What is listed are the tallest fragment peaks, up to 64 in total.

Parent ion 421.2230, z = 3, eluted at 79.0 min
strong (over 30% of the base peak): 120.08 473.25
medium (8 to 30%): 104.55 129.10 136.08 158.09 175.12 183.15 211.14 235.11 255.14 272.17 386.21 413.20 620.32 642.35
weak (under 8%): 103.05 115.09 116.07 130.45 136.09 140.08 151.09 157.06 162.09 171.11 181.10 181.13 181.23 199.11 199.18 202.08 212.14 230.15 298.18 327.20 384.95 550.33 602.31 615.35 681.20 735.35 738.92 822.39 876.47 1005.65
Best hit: KTPLSDFSNPR (confidence 99%)
Modifications: none; Theoretical neutral mass: 1260.6463 Da; Precursor error: +0.7 ppm; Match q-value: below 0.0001; Protein match: DNA gyrase subunit A (gyrA, A0ABR4RD27); Residues: 668-678; Measured neutral mass: 1260.647 Da; Residues whose order the peaks leave open: K1-T2
Labelled peaks:
120.08	imm F
158.09	y1-NH3
171.11	int. TP-CO
175.12	y1
181.10	int. TP-H2O
183.15	int. PL-CO
199.11	int. TP
202.08	int. SN
211.14	int. PL
212.14	b2-H2O
230.15	b2
235.11	int. FS
255.14	y2-NH3
272.17	y2
298.18	int. PLS
327.20	b3
386.21	y3
413.20	int. PLSD
473.25	y4
602.31	y5-H2O
620.32	y5
642.35	b6
735.35	y6
822.39	y7

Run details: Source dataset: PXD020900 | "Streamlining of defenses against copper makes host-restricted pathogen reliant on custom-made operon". Organism(s): Bordetella bronchiseptica. Conditions of this sample: material: cells; medium: Stainer-Scholte medium. Digestion of the proteins employed trypsin. These spectra were measured on Q Exactive.